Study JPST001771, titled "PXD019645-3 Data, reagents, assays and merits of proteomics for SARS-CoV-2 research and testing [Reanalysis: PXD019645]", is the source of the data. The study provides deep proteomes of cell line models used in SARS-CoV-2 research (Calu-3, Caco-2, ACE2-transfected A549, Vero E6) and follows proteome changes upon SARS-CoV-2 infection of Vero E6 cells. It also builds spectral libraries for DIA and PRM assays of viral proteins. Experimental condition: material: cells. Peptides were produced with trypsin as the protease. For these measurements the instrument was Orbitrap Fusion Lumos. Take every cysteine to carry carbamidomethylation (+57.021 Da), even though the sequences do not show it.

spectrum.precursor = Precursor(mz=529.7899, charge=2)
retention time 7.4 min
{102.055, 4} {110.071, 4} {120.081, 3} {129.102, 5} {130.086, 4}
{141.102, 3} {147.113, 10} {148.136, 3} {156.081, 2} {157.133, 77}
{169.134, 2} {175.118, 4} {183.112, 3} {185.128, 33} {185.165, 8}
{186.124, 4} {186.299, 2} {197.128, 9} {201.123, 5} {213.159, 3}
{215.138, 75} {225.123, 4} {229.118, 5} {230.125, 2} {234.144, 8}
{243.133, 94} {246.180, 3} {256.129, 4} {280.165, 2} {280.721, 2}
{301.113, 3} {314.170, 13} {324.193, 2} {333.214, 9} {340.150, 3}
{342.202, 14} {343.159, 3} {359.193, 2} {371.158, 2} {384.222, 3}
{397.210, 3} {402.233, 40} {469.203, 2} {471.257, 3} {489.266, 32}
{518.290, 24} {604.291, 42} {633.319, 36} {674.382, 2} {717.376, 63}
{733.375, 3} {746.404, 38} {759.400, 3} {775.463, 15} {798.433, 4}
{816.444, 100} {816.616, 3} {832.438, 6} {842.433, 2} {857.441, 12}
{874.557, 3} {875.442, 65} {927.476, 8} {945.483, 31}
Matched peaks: 102.06 is immonium E, 129.10 is y1-H2O, 130.09 is y1-NH3, 147.11 is y1, 185.17 is int. VL-CO, 201.12 is int. EV-CO, 213.16 is int. VL, 215.14 is a2, 225.12 is b2-H2O, 229.12 is int. EV, 234.14 is y2, 243.13 is b2, 256.13 is int. SPA, 324.19 is b3-H2O, 342.20 is b3, 343.16 is int. SPAS, 359.19 is y7(2+), 371.16 is int. DSPA, 384.22 is y4-H2O, 402.23 is y4, 471.26 is y5-H2O, 489.27 is y5, 604.29 is y6, 717.38 is y7, 798.43 is y8-H2O, 816.44 is y8, 927.48 is y9-H2O, 945.48 is y9
Candidate: IEVLDSPASK
Conf.: 99%
Modifications: none
Cleavages seen: 8 of 9
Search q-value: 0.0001
Order taken from the database: P7-A8